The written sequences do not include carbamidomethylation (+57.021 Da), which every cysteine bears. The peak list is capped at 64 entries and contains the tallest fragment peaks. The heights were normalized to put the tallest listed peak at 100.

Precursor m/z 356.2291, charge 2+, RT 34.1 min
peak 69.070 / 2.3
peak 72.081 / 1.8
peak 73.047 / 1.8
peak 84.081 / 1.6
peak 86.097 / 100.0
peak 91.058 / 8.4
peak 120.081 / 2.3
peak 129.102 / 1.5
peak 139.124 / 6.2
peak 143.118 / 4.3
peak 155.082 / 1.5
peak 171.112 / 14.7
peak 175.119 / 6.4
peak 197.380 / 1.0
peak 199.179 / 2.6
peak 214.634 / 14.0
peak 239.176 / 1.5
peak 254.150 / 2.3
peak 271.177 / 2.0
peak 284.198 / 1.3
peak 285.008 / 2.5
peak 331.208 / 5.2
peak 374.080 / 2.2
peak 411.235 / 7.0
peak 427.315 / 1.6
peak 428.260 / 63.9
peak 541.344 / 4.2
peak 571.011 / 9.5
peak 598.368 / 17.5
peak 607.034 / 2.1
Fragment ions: 175.119: y1 | 331.208: y3 | 428.260: y4 | 214.634: y4++ | 541.344: y5 | 271.177: y5++ | 598.368: y6 | 171.112: b2 | 284.198: b3 | 411.235: y4-NH3 | 143.118: a2 | 155.082: int PG | 254.150: int PGV | 72.081: immonium V | 86.097: immonium L/I
Sequences that fit:
1. IGLPGVR (90%)
2. LGLPGVR (10%)
The I/L forms fit the peaks equally well.
Modifications: none | Error: -0.4 ppm | Intensity explained: 84% | Observed mass: 710.444 Da | Specificity: one end was not made by the enzyme | Order taken from the database: G5-V6

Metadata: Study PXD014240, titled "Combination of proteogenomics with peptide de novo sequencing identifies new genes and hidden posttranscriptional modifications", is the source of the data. The sample material stems from Sordaria macrospora. Sample conditions: strain: R19027 (wild type); genotype: wild type; genome: PRJNA391581; material: mycelium; time: 7 days; medium: BMM liquid medium; method: trypsin digestion, pH 8. Proteins were digested with trypsin.